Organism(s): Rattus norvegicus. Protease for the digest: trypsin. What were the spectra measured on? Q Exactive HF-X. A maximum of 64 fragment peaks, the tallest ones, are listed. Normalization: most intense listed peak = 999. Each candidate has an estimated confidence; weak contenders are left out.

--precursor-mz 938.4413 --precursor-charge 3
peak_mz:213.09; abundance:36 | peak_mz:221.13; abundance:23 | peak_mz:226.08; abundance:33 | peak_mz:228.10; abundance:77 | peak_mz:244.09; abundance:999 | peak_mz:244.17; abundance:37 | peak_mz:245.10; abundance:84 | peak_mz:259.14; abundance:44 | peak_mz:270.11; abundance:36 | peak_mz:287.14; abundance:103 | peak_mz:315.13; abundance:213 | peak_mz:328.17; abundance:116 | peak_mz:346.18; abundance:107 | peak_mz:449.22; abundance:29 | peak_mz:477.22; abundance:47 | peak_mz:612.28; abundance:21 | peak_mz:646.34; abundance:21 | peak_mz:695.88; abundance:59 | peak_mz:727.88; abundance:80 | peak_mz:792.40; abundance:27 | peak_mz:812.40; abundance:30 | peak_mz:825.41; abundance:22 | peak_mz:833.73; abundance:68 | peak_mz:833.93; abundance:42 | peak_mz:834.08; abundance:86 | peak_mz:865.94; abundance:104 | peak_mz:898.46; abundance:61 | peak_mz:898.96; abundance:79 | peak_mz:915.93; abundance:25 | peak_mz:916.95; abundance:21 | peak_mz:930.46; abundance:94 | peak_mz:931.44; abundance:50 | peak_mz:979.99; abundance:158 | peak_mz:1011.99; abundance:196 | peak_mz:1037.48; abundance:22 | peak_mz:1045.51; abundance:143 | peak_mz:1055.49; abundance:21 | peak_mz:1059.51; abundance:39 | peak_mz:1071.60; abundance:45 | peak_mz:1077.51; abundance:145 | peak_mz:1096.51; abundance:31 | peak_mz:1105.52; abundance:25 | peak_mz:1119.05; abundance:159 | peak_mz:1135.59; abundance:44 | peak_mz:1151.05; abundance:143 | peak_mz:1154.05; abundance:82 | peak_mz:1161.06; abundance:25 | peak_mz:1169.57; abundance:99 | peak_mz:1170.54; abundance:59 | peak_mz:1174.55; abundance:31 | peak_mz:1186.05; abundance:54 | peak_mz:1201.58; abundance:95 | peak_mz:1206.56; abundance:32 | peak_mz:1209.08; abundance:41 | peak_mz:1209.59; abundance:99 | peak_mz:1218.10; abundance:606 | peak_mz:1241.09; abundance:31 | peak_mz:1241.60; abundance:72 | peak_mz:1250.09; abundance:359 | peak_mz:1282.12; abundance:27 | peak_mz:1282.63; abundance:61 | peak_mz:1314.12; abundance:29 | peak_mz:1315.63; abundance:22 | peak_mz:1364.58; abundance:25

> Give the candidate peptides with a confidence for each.
DAGAPTFMYEFEYRPSFVSAM(ox)RPK
Certainty: 0.99

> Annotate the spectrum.
226.08 → b3-H2O
244.09 → b3
244.17 → y2
315.13 → b4
477.22 → int PTFM
646.34 → y11(2+)
695.88 → y12-CH4SO(2+)
727.88 → y12(2+)
792.40 → y13(2+)
865.94 → y14(2+)
898.46 → y15-CH4SO(2+)
898.96 → y15-CH4SO(2+) M+1
930.46 → y15(2+)
979.99 → y16-CH4SO(2+)
1011.99 → y16(2+)
1045.51 → y17-CH4SO(2+)
1071.60 → y10-CH4SO
1077.51 → y17(2+)
1119.05 → y18-CH4SO(2+)
1135.59 → y10
1151.05 → y18(2+)
1169.57 → y19-CH4SO(2+)
1201.58 → y19(2+)
1218.10 → y20-CH4SO(2+)
1241.09 → y20-H2O(2+)
1241.60 → y20-NH3(2+)
1250.09 → y20(2+)
1282.12 → y22-CH4SO(2+)
1282.63 → y22-CH4SO(2+) M+1
1314.12 → y22(2+)

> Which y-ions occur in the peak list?
y2, y10, y11, y12, y13, y14, y15, y16, y17, y18, y19, y20 and y22.